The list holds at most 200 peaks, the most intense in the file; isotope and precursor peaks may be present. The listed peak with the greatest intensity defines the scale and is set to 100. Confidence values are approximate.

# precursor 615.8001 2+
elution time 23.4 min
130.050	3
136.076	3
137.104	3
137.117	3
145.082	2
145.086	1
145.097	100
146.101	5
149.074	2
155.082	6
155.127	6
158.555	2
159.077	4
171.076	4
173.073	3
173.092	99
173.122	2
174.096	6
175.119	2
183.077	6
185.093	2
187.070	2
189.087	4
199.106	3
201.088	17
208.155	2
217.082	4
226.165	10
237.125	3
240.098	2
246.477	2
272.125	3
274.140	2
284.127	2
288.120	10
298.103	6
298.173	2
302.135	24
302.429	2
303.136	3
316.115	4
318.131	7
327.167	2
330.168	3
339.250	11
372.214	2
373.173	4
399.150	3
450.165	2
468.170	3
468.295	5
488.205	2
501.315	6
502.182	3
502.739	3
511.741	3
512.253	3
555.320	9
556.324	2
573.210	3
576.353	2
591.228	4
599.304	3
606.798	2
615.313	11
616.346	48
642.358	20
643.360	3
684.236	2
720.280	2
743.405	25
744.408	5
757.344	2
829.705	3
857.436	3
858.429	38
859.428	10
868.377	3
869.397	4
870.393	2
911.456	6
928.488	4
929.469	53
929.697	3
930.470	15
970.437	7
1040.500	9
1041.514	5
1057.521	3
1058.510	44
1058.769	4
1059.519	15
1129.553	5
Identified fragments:
mz,ion
137.117,y1-H2O
145.097,a2
146.101,a2 isotope
155.082,b2-H2O
155.127,y1
159.077,internal AD-CO
171.076,internal TS-H2O
173.092,b2
174.096,b2 isotope
183.077,internal AE-H2O
187.070,internal AD
189.087,internal TS
201.088,internal AE
208.155,y2-H2O
217.082,internal DT
226.165,y2
272.125,internal AEA
274.140,a3
284.127,b3-H2O
288.120,internal ADT
298.103,internal EAD-H2O
302.135,b3
303.136,b3 isotope
316.115,internal EAD
330.168,internal SEL
339.250,y3
373.173,b4
468.295,y4
488.205,b5
555.320,y5
556.324,y5 isotope
606.798,precursor-H2O++
642.358,y6
643.360,y6 isotope
743.405,y7
744.408,y7 isotope
858.429,y8
859.428,y8 isotope
911.456,y9-H2O
929.469,y9
930.470,y9 isotope
1040.500,y10-H2O
1058.510,y10
1059.519,y10 isotope
1129.553,y11
Candidate: TAEADTSSELAK(+8) 0.99
PTMs: a heavy SILAC label on K12
Cleavages seen: 11 of 11
Source protein: Histone-lysine N-methyltransferase SETD2 (SETD2, Q9BYW2)
Residues the ladder does not order: none

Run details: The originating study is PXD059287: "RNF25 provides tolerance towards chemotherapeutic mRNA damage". The origin of the sample is Homo sapiens. Sample conditions: strain: HAP1; material: cells; dose: 5 µM; time: 4 hours; extract: diGly (ubiquitin remnant) peptide enrichment. The peptides result from digestion with trypsin. Run on Q Exactive Plus, fragmented with HCD.